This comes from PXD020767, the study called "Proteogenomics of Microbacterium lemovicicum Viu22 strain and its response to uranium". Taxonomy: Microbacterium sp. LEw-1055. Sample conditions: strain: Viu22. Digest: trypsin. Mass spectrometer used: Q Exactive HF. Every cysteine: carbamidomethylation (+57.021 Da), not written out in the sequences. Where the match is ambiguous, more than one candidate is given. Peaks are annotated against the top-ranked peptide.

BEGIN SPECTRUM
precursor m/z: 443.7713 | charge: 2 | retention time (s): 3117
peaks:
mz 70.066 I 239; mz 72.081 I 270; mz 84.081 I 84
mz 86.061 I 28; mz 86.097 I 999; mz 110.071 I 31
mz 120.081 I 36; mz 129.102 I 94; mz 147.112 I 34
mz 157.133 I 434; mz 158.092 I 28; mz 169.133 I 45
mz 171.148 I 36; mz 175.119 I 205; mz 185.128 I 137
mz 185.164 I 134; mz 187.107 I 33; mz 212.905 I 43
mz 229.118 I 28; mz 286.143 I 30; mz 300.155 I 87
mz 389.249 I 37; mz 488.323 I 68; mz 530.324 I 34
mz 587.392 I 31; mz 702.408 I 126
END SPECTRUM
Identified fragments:
m/z 175.12: y1 +R
m/z 389.25: y3 +IT
m/z 488.32: y4 +V
m/z 587.39: y5 +V
m/z 702.41: y6 +D
m/z 185.13: b2 +AL
m/z 300.16: b3 +D
m/z 158.09: y1-NH3
m/z 157.13: a2
m/z 229.12: internal LD
m/z 72.08: V immonium
m/z 86.10: L/I immonium
Possible peptides:
  ALDVVITR: 0.99
Modified residues: none; Formula: C39H71N11O12; Precursor error: -0.4 ppm; Explained intensity: 73%; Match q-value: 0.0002; Measured neutral mass: 885.528 Da; Order taken from the database: A1-L2, I6-T7